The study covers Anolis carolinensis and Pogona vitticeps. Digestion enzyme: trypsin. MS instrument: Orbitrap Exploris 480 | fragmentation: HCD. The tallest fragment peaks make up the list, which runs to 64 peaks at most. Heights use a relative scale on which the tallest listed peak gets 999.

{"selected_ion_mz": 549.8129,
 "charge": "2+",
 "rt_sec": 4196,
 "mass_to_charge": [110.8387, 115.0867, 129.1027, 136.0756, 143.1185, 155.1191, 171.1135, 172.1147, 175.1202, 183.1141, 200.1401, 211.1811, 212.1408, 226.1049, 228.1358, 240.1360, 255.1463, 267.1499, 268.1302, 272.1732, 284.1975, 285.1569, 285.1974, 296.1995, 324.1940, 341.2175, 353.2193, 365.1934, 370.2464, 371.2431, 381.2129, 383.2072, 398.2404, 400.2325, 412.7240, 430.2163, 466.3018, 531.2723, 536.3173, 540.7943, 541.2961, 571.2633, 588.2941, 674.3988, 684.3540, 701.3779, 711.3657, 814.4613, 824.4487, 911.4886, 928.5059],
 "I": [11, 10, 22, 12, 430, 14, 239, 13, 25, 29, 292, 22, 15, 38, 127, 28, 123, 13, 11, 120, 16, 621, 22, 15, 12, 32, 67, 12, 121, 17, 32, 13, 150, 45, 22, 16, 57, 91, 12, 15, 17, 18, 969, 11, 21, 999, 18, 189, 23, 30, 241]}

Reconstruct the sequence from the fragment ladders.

A precursor at m/z 549.8129 with charge 2+ means a neutral mass of 1097.611 Da.

y series, reading in from the C-terminus, initial value water plus a proton (19.018):
y1 175.1202: +156.1024 = R
y2 272.1732: +97.0530 = P
y3 400.2325: +128.0593 = Q
y4 531.2723: +131.0398 = M
y5 588.2941: +57.0218 = G
y6 701.3779: +113.0838 = L/I
y7 814.4613: +113.0834 = L/I
y8 928.5059: +114.0446 = N
Spacing between the final y ion and MH+: 170.11 = possibly A + V, or G + L/I

b ladder from the N-terminus, baseline proton = 1.007:
b2 171.1135: +170.1062 = possibly A + V, or G + L/I
b3 285.1569: +114.0434 = N
b4 398.2404: +113.0835 = L/I

The steps fix [170.1062]NLLGMQPR, where a mass stands for residues that they leave open. Each L may be isoleucine.

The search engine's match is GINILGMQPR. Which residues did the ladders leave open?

170.1062: GI, 170.106 by calculation
The peptide's calculated mass is 1097.602 Da.

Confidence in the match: near certain
Assigned peaks:
y6: 701.3779
y5: 588.2941
b3: 285.1569
a2: 143.1185
internal-IN-CO: 200.1401
y8: 928.5059
b2: 171.1135
y7: 814.4613
b4: 398.2404
internal-IN: 228.1358
y2-NH3: 255.1463
a4: 370.2464
y2: 272.1732
y4: 531.2723
y3: 400.2325
internal-INI: 341.2175
b4-NH3: 381.2129
y1: 175.1202
y6-NH3: 684.3540
y5-NH3: 571.2633
precursor-NH3^2+: 541.2961
internal-ILG: 284.1975
internal-LGMQ: 430.2163
b2 iso1: 172.1147
y3-NH3: 383.2072
b3-NH3: 268.1302